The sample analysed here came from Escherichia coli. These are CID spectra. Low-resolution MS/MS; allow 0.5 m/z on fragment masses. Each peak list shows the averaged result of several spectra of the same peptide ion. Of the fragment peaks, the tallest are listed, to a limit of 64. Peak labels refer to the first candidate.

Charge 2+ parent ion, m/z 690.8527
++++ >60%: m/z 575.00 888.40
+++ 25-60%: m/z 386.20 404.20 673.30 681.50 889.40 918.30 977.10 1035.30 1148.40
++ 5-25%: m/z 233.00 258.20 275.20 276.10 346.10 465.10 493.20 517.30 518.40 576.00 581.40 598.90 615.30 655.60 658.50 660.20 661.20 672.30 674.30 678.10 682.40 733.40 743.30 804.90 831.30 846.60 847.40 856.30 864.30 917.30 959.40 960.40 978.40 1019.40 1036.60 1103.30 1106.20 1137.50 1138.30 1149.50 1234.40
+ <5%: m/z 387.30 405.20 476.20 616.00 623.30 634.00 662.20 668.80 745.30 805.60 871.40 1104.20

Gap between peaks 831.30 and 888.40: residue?
The separation is 57.10, consistent with glycine (G) at residue mass 57.02.

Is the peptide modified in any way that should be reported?
None to report.

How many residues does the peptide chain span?
Its length is 11 residues.

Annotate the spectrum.
- y2 +QK, 275.20
- y3 +E, 404.20
- y4 +L, 517.30
- y6 +QW, 831.30
- y7 +G, 888.40
- y8 +F, 1035.30
- y9 +L, 1148.40
- y9^2, 575.00
- b2 +TM, 233.00
- b3 +L, 346.10
- b4 +F, 493.20
- b6 +GQ, 678.10
- b7 +W, 864.30
- b8 +L, 977.10
- b9 +E, 1106.20
- b10 +Q, 1234.40
- y3-18, 386.20
- y7-17, 871.40
- b6-18, 660.20
- b8-18, 959.40
- b8-17, 960.40
- a4, 465.10
- precursor-18^2, 681.50
- y3-18 13C, 387.30
- y3 13C, 405.20
- y7 13C, 889.40
- y9 13C, 1149.50

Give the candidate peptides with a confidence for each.
TMLFGQWLEQK (confident, 99%)

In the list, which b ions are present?
b2, b3, b4, b6, b7, b8, b9 and b10.

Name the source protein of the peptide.
Low molecular weight protein-tyrosine-phosphatase Etp (etp, P0ACZ2), residues 105 to 115.

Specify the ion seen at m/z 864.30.
Peak at m/z 864.30, assigned b7: the first 7 residues (TMLFGQW), charge 1+.